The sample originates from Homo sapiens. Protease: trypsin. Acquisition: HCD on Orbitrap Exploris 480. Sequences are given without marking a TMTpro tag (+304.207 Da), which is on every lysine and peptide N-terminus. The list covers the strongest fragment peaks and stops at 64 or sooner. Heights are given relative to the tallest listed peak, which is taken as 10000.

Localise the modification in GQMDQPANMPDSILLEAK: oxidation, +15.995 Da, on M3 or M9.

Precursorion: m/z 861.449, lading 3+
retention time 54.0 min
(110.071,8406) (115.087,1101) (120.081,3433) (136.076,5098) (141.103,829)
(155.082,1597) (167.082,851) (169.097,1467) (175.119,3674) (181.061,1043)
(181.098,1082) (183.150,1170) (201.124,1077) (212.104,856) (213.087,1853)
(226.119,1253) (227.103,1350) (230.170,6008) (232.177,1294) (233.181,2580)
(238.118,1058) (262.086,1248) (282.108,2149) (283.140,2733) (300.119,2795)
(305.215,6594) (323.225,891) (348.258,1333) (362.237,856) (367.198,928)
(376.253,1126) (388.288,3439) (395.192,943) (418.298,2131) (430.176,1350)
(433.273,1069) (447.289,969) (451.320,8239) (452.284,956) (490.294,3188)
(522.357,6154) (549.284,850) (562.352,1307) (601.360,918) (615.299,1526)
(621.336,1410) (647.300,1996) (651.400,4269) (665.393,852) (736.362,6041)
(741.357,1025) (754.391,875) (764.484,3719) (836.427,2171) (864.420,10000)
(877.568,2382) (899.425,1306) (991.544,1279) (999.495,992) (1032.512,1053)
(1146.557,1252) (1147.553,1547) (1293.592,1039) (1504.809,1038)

There is a fit between b3 at 621.336, b4 at 736.362 and b5 at 864.420 and M9, and none between b3 at 621.336, b4 at 736.362 and b5 at 864.420 and M3. The site turns out to be M9: GQMDQPANM(+15.99)PDSILLEAK.

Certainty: 0.99
Fragment matches:
internal PDS-H2O: 282.108
internal PAN: 283.140
internal PDS: 300.119
intact tag: 305.215
b1: 362.237
internal PANM(+15.99): 430.176
y1: 451.320
b2: 490.294
y2: 522.357
b3: 621.336
y3: 651.400
b4: 736.362
y4: 764.484
a5: 836.427
b5: 864.420
y5: 877.568
b7: 1032.512
b8: 1146.557
b8 isotope: 1147.553
b9: 1293.592